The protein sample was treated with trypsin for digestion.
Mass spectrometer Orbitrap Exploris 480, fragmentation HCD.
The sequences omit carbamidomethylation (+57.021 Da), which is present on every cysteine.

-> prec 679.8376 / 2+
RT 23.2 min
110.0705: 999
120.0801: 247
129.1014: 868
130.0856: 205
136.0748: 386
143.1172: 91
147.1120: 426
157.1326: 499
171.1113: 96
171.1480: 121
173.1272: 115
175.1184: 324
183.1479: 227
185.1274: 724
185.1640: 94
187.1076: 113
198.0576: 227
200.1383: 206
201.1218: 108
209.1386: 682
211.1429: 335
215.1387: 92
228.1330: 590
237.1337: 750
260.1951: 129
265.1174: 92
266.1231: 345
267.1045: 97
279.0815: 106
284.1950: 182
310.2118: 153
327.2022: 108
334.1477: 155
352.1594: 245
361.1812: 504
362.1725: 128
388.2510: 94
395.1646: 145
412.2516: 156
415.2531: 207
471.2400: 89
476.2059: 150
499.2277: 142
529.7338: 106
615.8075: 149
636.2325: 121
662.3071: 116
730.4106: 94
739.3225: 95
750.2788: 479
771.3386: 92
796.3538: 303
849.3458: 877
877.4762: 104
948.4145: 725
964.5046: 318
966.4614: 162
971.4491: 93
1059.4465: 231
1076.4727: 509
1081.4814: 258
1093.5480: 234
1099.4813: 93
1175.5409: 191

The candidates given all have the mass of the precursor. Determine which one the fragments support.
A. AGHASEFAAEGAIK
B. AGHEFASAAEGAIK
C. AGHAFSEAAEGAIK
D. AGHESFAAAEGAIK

Answer D: AGHESFAAAEGAIK. Matched b and y ions per candidate: 8 for A, 10 for B, 8 for C and 12 for D.

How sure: 0.99
Ions assigned: y1+ at 147.1120, y2+ at 260.1951, y4+ at 388.2510, y8+ at 730.4106, y9+ at 877.4762, y10+ at 964.5046, y11+ at 1093.5480, y12++ at 615.8075, b3+ at 266.1231, b4+ at 395.1646, b8+ at 771.3386, b12+ at 1099.4813, y1-H2O+ at 129.1014, y1-NH3+ at 130.0856, H immonium at 110.0705, F immonium at 120.0801